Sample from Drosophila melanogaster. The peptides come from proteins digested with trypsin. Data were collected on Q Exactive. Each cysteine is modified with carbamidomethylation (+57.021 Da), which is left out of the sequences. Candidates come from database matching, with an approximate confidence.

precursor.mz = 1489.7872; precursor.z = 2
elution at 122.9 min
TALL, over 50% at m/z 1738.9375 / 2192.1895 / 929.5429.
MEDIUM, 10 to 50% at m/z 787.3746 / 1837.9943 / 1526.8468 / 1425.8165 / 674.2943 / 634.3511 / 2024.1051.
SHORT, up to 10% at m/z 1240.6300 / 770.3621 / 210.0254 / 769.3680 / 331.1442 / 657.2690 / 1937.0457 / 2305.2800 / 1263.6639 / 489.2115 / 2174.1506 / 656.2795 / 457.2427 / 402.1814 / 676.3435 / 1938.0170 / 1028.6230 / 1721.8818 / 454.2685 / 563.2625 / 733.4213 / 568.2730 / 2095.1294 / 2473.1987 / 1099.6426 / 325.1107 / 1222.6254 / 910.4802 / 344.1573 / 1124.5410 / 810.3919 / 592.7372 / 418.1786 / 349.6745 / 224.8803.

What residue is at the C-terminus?
It is arginine (R).

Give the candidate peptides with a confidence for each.
1. AMQASGQIPASVVPDTPQTAVPVVGSTITR: 0.99

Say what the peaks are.
- b3, 331.1442
- internal QASG, 344.1573
- b4, 402.1814
- internal MQAS, 418.1786
- internal PASVV, 454.2685
- b5, 489.2115
- y6, 634.3511
- b7-H2O, 656.2795
- b7-NH3, 657.2690
- b7, 674.2943
- y7, 733.4213
- b8-H2O, 769.3680
- b8-NH3, 770.3621
- b8, 787.3746
- y9, 929.5429
- y10, 1028.6230
- y11, 1099.6426
- b12-NH3, 1124.5410
- b13-H2O, 1222.6254
- b13, 1240.6300
- y14, 1425.8165
- y15, 1526.8468
- y17-NH3, 1721.8818
- y17, 1738.9375
- y18, 1837.9943
- y19, 1937.0457
- y20, 2024.1051
- y21, 2095.1294
- y22-H2O, 2174.1506
- y22, 2192.1895
- y23, 2305.2800

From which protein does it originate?
Splicing factor U2AF 50 kDa subunit (U2af50, Q24562), residues 61 to 90.

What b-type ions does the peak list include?
b3, b4, b5, b7, b8 and b13.